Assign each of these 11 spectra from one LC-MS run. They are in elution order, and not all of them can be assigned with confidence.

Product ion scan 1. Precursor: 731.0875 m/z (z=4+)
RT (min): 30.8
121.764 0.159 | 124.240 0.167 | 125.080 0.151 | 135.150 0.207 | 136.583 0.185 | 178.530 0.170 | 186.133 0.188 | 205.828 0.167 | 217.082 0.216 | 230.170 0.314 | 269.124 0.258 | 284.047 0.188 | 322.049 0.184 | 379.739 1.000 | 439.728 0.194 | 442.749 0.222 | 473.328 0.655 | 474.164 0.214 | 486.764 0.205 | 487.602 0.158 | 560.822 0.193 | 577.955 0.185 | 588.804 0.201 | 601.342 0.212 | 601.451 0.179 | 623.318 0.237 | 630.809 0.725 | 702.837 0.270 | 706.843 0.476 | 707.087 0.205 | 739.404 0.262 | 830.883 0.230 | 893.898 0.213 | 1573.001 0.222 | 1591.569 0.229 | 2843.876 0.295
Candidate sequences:
1. [TMT6plex]-RQNQQSSSDSGSSS[Phospho]SSEDERPK[TMT6plex], 50%
2. [TMT6plex]-RQNQQSSSDSGSSSS[Phospho]SEDERPK[TMT6plex], 15%
3. [TMT6plex]-RQNQQSSSDSGSSSSS[Phospho]EDERPK[TMT6plex], 10%
4. [TMT6plex]-RQNQQSSSDSGS[Phospho]SSSSEDERPK[TMT6plex], 5%
Peak labels for the leading candidate:
379.739	y4++
630.809	b9++
473.328	y2
230.170	intact tag
702.837	b11++
739.404	b4-NH3
623.318	y9-H3PO4++
442.749	b5++
588.804	y8++

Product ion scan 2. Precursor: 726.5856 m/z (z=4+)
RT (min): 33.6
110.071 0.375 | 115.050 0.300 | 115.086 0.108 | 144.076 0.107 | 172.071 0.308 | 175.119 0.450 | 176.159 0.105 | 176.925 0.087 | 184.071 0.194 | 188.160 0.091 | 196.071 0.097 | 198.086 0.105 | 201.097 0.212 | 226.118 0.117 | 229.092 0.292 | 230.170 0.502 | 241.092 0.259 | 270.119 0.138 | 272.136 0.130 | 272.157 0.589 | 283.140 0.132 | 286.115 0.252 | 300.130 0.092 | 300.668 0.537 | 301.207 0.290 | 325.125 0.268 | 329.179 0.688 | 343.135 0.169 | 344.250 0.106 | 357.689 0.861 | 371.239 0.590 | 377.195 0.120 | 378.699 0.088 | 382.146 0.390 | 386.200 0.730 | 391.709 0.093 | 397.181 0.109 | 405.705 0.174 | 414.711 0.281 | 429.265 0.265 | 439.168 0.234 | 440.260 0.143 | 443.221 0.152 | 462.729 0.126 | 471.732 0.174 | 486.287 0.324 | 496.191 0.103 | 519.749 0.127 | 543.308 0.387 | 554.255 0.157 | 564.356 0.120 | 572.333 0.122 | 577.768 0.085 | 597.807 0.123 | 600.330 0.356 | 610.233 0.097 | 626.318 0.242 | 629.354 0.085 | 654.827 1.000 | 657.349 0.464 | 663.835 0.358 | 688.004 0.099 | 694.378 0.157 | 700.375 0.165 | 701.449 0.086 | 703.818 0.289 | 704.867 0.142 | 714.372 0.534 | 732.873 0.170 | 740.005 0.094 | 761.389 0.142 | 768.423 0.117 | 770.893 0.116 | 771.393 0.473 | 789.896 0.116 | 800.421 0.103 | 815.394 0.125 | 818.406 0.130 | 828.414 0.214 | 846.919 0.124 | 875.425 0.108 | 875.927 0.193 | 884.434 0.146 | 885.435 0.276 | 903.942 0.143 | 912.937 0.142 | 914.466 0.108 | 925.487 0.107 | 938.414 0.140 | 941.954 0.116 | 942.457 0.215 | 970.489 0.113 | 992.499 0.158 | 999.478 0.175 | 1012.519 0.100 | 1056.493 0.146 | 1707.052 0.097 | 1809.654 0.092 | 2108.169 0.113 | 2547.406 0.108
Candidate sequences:
1. [TMT6plex]-AAGGGGGGGGGGGGGGGGGGVGGGGAGGGAGGGRS[Phospho]PVR, 99%
Mass error: +0.1 ppm
Peak labels:
654.827	y17-H3PO4++
371.239	y3
714.372	b8
230.170	intact tag
771.393	b9
657.349	b7
175.119	y1
543.308	b5
600.330	b6
486.287	b4
172.071	internal GGG
229.092	internal GGGG
301.207	b1
703.818	y17++
885.435	b11
429.265	b3
626.318	y16-H3PO4++
942.457	b12
828.414	b10
875.927	y24-H3PO4++ isotope
999.478	b13
732.873	y19-H3PO4++
554.255	y12++
1056.493	b14
440.260	y4-H3PO4
903.942	y25-H3PO4++
761.389	y20-H3PO4++
818.406	y22-H3PO4++
846.919	y23-H3PO4++
597.807	y15-H3PO4++
572.333	a6
789.896	y21-H3PO4++
914.466	a12
875.425	y24-H3PO4++
344.250	a2
800.421	a10
629.354	a7

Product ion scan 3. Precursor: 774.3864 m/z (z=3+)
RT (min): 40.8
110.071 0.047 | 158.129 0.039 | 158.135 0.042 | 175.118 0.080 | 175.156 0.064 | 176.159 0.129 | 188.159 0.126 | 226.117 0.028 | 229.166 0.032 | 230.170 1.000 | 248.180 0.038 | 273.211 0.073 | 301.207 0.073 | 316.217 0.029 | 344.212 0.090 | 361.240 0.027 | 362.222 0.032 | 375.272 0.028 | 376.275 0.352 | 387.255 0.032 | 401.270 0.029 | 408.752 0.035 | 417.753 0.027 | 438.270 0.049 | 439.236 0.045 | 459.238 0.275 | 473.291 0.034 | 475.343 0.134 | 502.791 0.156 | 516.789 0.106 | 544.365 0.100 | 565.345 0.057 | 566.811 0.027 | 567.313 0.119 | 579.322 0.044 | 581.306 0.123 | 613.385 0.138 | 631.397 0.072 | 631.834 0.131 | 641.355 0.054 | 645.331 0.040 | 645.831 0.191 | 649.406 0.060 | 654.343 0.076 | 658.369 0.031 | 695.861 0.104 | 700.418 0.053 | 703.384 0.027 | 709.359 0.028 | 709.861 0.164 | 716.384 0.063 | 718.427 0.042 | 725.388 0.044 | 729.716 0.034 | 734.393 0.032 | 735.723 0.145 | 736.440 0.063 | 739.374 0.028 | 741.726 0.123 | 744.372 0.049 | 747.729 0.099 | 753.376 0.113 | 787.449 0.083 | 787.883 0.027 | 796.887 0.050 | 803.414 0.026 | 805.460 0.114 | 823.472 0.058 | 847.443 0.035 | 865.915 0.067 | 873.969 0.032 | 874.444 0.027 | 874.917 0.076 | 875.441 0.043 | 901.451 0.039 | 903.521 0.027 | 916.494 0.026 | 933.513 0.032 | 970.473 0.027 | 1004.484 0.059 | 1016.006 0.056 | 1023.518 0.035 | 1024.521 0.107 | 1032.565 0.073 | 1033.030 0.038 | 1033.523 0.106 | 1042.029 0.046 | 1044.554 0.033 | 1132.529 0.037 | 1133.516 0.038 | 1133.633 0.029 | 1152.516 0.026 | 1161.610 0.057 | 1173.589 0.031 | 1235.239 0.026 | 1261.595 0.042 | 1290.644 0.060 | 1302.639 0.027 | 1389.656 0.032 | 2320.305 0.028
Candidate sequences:
1. [TMT6plex]-NDK[TMT6plex]SEEEQS[Phospho]SSSVK[TMT6plex], 70%
2. [TMT6plex]-NDK[TMT6plex]SEEEQSSSS[Phospho]VK[TMT6plex], 15%
3. [TMT6plex]-NDK[TMT6plex]SEEEQSS[Phospho]SSVK[TMT6plex], 15%
Peak labels for the leading candidate:
230.170	intact tag
376.275	y1
459.238	b2
645.831	b7++
709.861	b8++
475.343	y2
581.306	b6++
741.726	parent-H3PO4+++
805.460	y6-H3PO4
516.789	b5++
544.365	y3-H2O
344.212	b1
874.917	b12-H3PO4++
1032.565	b5
631.397	y4-H2O
736.440	y5
1290.644	b7
649.406	y4
1161.610	b6
744.372	b9-H3PO4++
718.427	y5-H2O
408.752	b3++
933.513	y7-H3PO4
316.217	a1
787.883	b10-H3PO4++
903.521	b4
703.384	internal K[TMT6plex]SEE

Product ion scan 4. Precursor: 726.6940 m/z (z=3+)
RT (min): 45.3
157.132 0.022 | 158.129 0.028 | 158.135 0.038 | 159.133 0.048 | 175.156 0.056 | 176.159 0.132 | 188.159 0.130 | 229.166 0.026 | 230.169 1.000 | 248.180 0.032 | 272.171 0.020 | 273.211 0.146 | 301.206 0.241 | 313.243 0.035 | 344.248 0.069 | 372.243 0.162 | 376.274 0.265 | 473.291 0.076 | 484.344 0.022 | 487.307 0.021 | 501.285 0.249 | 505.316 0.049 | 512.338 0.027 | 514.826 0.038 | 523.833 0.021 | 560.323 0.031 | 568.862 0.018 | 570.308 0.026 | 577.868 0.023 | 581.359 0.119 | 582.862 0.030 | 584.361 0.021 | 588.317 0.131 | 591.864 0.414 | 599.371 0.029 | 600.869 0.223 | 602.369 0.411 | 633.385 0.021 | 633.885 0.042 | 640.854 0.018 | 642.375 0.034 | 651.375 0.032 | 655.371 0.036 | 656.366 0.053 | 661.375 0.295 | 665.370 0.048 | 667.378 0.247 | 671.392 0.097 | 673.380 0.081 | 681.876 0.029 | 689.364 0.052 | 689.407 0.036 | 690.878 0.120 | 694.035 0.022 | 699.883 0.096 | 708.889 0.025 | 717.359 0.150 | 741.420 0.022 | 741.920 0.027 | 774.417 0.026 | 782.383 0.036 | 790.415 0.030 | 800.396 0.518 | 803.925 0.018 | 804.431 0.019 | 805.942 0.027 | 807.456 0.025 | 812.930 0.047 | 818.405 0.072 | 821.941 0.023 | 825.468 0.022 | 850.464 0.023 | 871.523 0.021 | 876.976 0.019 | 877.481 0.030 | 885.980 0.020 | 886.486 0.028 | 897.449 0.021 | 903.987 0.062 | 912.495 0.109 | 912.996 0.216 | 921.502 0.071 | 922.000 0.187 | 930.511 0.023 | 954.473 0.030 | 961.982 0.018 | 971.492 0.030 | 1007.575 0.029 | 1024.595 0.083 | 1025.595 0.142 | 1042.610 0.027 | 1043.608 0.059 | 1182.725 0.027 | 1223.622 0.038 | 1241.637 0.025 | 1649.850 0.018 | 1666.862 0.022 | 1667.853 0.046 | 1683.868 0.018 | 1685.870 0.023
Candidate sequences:
1. [TMT6plex]-AAESET[Phospho]PGK[TMT6plex]S[Phospho]PEK[TMT6plex], 99%
Mass error: -1.2 ppm
Peak labels:
230.169	intact tag
800.396	b6-H3PO4
591.864	y7-H3PO4++
602.369	y3
376.274	y1
501.285	b3
301.206	b1
372.243	b2
717.359	b5
273.211	a1
588.317	b4
671.392	y4-H3PO4
473.291	a3
344.248	a2
656.366	b9-H3PO4++
689.364	a5
505.316	y2
514.826	y5-H3PO4++
560.323	a4
790.415	y10-H3PO4++
954.473	b8-H3PO4
512.338	internal PGK[TMT6plex]
1182.725	y7-H3PO4
570.308	b4-H2O
694.035	parent-H3PO4+++
584.361	y3-H2O
897.449	b7-H3PO4
487.307	y2-H2O
640.854	y7++

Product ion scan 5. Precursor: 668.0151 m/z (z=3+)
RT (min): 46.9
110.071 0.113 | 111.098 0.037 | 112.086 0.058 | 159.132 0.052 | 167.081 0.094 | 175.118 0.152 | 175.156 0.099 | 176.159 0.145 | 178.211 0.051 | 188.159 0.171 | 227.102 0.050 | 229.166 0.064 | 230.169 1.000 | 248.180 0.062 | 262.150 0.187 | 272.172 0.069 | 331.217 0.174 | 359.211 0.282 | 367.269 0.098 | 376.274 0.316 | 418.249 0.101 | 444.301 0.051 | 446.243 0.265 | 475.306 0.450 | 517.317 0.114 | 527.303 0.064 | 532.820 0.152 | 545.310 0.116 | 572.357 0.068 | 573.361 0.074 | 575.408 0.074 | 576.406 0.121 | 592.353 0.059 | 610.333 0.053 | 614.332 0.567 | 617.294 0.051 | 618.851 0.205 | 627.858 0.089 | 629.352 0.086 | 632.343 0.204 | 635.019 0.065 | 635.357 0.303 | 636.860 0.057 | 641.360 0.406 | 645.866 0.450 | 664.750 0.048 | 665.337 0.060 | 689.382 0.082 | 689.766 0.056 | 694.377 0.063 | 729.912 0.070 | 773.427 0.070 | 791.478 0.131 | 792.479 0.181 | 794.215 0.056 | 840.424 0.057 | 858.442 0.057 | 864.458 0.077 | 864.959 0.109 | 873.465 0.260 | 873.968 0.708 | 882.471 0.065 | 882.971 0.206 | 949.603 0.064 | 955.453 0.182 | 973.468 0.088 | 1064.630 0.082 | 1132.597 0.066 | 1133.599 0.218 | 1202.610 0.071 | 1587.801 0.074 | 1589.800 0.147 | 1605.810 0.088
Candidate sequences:
1. [TMT6plex]-ESVS[Phospho]PEDSEK[TMT6plex]K[TMT6plex], 99%
Mass error: -2.1 ppm
Peak labels:
230.169	intact tag
614.332	b4-H3PO4
475.306	y4++
645.866	y7++
376.274	y1
635.357	parent-H3PO4+++
359.211	b1
446.243	b2
955.453	b7-H3PO4
331.217	a1
532.820	y5++
545.310	b3
517.317	a3
418.249	a2
367.269	y2++
1064.630	y5
773.427	y10-H3PO4++
729.912	y9-H3PO4++
527.303	b3-H2O
949.603	y4
636.860	y7-H2O++
840.424	b6-H3PO4

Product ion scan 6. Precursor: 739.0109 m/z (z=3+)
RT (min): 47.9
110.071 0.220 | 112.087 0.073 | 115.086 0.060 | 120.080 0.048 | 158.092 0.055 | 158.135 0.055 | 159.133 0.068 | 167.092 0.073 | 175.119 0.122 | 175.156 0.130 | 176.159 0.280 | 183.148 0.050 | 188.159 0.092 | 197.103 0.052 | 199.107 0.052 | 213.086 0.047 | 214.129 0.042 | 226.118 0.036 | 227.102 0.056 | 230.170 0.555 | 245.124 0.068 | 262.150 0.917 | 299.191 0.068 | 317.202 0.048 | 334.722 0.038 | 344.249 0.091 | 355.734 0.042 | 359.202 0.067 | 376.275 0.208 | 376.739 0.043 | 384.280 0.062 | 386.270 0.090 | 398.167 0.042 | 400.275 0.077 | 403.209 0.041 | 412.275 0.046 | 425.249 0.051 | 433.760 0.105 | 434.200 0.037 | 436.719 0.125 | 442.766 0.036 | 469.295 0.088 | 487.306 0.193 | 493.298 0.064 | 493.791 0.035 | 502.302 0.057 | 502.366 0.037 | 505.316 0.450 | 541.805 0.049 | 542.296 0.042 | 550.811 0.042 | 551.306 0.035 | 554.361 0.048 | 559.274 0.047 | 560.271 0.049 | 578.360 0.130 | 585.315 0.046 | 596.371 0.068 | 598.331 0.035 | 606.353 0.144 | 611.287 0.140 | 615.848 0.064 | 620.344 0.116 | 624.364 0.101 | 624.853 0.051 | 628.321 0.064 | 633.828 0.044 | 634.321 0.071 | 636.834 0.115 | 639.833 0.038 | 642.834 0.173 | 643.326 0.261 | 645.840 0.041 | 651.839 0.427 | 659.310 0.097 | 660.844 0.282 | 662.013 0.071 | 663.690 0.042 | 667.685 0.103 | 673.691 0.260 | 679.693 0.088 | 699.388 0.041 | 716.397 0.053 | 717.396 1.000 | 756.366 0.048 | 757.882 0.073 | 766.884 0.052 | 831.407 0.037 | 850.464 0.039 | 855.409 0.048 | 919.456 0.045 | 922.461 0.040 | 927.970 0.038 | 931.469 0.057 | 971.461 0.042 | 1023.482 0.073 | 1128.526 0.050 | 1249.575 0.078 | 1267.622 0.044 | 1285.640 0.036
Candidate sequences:
1. [TMT6plex]-RVS[Phospho]RSSFS[Phospho]SDPDEK[TMT6plex], 55%
2. [TMT6plex]-RVS[Phospho]RSSFSS[Phospho]DPDEK[TMT6plex], 30%
Peak labels for the leading candidate:
717.396	y4
230.170	intact tag
505.316	y2
376.275	y1
487.306	y2-H2O
620.344	y3
386.270	b1
112.087	imm. R-NH3
634.321	b3-H2O
359.202	y4++
120.080	imm. F
554.361	b3-H3PO4
919.456	y6
355.734	b4-H3PO4++
699.388	y4-H2O
442.766	b6-H3PO4++

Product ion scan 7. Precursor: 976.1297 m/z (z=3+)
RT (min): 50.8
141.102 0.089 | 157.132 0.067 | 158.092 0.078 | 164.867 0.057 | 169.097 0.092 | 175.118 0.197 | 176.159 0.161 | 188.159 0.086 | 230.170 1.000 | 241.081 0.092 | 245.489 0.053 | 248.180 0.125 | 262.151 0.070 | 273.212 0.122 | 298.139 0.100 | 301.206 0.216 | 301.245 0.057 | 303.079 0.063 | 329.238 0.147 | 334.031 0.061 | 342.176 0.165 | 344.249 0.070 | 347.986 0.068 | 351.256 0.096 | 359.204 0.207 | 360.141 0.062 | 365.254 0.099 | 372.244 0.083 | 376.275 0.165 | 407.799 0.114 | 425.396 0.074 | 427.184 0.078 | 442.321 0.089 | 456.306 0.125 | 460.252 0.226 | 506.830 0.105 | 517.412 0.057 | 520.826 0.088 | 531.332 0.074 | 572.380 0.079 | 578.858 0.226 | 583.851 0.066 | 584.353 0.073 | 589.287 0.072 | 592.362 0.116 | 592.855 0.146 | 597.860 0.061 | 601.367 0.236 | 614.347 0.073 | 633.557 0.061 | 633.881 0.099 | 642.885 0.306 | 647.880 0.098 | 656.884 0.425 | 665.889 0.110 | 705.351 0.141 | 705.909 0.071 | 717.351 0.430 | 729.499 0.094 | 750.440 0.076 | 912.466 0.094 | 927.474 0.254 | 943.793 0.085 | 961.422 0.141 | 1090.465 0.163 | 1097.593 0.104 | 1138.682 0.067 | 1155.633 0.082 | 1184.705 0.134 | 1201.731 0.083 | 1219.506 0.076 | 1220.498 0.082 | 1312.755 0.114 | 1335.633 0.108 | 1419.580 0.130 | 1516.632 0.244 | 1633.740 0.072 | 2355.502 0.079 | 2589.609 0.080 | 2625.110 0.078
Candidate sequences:
1. [TMT6plex]-AAK[TMT6plex]LS[Phospho]EGSQPAEEEEDQETPSR, 98%
Mass error: +0.9 ppm
Peak labels:
230.170	intact tag
717.351	y6
656.884	b9-H3PO4++
1516.632	y13
460.252	y4
301.206	b1
359.204	y3
175.118	y1
342.176	y3-NH3
1090.465	y9
592.855	b8-H3PO4++
961.422	y8
1184.705	b8-H3PO4
1419.580	y12
456.306	b5-H3PO4++
273.212	a1
1312.755	b9-H3PO4
298.139	internal PAE
365.254	b3++
729.499	b3
520.826	b6-H3PO4++
372.244	b2
427.184	internal PAEE
158.092	y1-NH3
1219.506	y10
589.287	y5
344.249	a2
262.151	y2

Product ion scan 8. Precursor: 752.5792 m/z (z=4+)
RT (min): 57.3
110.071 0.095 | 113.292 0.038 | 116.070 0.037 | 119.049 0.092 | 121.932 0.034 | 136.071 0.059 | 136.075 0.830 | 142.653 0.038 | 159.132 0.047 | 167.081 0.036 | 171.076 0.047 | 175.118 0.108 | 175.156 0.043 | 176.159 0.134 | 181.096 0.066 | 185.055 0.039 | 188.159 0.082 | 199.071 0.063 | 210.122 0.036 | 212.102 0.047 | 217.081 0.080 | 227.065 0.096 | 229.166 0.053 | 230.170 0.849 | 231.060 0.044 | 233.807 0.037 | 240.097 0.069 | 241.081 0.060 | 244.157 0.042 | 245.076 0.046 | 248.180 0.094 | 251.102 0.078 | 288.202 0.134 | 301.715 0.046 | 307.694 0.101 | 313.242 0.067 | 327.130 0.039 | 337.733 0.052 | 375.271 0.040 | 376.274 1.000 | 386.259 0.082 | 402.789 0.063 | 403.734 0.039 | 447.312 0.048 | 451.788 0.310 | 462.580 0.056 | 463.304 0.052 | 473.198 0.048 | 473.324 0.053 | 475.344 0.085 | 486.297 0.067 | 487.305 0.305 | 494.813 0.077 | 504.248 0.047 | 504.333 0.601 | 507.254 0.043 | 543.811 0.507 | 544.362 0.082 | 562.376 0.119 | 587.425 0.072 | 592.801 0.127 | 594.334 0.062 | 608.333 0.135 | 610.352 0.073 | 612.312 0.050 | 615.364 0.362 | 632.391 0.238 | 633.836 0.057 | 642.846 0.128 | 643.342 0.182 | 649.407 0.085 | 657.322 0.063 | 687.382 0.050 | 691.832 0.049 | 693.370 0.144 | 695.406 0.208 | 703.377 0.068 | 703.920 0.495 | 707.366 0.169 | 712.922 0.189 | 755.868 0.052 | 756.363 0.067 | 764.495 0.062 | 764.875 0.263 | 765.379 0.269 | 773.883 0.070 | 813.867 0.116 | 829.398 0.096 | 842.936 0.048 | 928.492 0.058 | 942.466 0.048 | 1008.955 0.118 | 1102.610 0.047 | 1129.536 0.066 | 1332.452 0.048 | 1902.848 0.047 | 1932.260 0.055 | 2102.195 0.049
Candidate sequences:
1. [TMT6plex]-K[TMT6plex]SLDS[Phospho]DES[Phospho]EDEEDDYQQK[TMT6plex], 95%
Mass error: +0.0 ppm
Peak labels:
376.274	y1
230.170	intact tag
136.075	imm. Y
504.333	y2
543.811	b6-H3PO4++
615.364	y3-NH3
451.788	b4++
487.305	y2-NH3
632.391	y3
608.333	b7-H3PO4++
592.801	b6++
813.867	b10-H3PO4++
227.065	internal DE-H2O
217.081	internal DE-CO
587.425	b1
486.297	b5-H3PO4++
657.322	b7++
337.733	b2++
691.832	b8-H3PO4++
504.248	y6-H2O++
245.076	internal DE
231.060	internal DD
244.157	y2-NH3++

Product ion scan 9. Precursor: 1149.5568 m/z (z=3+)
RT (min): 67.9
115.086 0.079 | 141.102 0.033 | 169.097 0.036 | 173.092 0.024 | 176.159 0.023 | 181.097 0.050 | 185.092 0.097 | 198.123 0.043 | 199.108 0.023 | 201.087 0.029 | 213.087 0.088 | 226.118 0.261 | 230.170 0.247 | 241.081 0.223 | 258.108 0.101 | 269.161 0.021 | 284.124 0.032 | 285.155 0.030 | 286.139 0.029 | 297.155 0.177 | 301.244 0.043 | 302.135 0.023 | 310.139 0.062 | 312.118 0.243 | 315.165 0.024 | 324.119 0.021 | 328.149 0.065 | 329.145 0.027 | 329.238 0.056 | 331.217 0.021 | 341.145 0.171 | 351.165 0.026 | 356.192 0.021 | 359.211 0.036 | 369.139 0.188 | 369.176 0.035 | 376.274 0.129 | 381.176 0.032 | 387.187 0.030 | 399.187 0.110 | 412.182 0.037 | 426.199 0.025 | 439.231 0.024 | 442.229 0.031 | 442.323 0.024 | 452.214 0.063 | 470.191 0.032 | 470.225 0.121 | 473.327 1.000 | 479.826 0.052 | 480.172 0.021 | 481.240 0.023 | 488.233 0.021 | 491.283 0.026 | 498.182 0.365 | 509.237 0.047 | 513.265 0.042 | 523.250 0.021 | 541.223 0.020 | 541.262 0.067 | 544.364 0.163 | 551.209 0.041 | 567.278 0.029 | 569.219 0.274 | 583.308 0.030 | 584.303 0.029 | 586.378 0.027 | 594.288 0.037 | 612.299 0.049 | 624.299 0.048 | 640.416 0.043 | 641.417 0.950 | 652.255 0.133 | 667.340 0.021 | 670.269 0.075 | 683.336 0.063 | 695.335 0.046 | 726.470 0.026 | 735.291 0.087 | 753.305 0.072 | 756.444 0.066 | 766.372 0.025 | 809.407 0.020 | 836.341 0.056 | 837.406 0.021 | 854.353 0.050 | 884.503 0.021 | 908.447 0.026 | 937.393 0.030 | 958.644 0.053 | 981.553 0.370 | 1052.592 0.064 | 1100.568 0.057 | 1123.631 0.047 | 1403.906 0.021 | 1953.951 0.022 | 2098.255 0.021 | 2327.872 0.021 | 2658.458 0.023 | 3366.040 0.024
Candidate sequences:
1. [Acetyl]-S[Phospho]EAGEATTTTTTTLPQAPTEAAAAAPQDPAPK[TMT6plex], 90%
Mass error: +4.2 ppm
Peak labels:
473.327	y2
641.417	y4
981.553	y7
498.182	b5-H3PO4
569.219	b6-H3PO4
226.118	internal PQ
230.170	intact tag
312.118	b3-H3PO4
241.081	b2-H3PO4
369.139	b4-H3PO4
297.155	internal PQA
341.145	internal PQD
544.364	y3
376.274	y1
470.225	internal PTEAA
399.187	internal APTE
258.108	internal EAG
185.092	internal DP-CO
213.087	internal DP
670.269	b7-H3PO4
541.262	internal PTEAAA
756.444	y5
328.149	internal PTE
1052.592	y8
310.139	internal PTE-H2O
181.097	internal PT-H2O
624.299	internal PQAPTE
1123.631	y9
509.237	internal PQDPA
198.123	internal PQ-CO
412.182	internal APQD
169.097	internal AP
141.102	internal AP-CO
381.176	internal DPAP
284.124	internal DPA
285.155	internal AAAA
201.087	internal EA
329.145	internal AGEA
491.283	y7++
173.092	internal AT
302.135	internal EAT
199.108	internal PT
884.503	y6

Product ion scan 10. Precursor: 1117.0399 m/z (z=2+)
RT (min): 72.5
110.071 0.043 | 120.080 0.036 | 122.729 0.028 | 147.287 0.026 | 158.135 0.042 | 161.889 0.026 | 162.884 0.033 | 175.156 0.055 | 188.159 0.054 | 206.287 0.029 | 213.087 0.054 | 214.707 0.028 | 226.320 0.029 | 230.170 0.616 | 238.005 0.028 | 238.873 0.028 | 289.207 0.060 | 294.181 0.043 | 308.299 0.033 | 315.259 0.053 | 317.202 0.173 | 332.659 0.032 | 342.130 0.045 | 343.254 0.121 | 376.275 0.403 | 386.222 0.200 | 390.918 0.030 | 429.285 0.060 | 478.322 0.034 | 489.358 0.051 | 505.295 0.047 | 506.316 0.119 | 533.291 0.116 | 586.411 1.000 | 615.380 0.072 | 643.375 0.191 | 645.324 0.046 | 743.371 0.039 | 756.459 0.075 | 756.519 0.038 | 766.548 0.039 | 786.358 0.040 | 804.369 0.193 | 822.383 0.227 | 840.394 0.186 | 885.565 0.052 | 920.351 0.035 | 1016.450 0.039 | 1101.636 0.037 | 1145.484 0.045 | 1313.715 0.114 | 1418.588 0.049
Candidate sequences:
1. [TMT6plex]-SS[Phospho]FSSDPDESEGIPLK[TMT6plex], 60%
2. [TMT6plex]-SSFSS[Phospho]DPDESEGIPLK[TMT6plex], 20%
3. [TMT6plex]-SSFS[Phospho]SDPDESEGIPLK[TMT6plex], 15%
Peak labels for the leading candidate:
586.411	y3
230.170	intact tag
376.275	y1
822.383	b6-H3PO4
386.222	b2-H3PO4
317.202	b1
533.291	b3-H3PO4
1313.715	y10
289.207	a1
213.087	internal DP
885.565	y6
489.358	y2
342.130	internal PDE
756.519	y5
1101.636	y8
120.080	imm. F
920.351	b6

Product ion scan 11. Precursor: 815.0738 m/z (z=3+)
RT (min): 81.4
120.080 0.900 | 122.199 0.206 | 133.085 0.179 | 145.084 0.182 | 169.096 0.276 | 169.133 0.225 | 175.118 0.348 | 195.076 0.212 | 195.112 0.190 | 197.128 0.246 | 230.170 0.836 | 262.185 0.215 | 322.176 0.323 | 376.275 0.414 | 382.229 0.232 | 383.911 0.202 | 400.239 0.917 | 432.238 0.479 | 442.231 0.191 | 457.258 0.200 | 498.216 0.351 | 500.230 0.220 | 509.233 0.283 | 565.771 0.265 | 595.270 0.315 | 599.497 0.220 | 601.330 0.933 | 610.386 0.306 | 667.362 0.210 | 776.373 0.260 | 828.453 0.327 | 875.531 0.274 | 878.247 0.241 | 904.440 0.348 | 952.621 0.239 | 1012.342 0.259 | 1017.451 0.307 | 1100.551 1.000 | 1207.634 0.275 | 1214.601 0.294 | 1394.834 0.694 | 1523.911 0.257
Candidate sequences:
1. [TMT6plex]-ST[Phospho]PPPNNLVNPVQELETER, 65%
2. [TMT6plex]-S[Phospho]TPPPNNLVNPVQELETER, 25%
Peak labels for the leading candidate:
1100.551	y9
400.239	b2-H3PO4
230.170	intact tag
498.216	b2
904.440	y7
175.118	y1
595.270	b3
1017.451	b7
1214.601	y10
776.373	y6

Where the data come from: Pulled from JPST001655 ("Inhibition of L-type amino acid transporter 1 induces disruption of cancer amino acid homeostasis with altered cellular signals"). Sample from Homo sapiens. Conditions of this sample: material: biliary tract cancer cells; strain: KKU-055; time: 30 min; extract: Fe(III)-IMAC phosphopeptide enrichment. The peptides result from digestion with trypsin. Spectra from Q Exactive.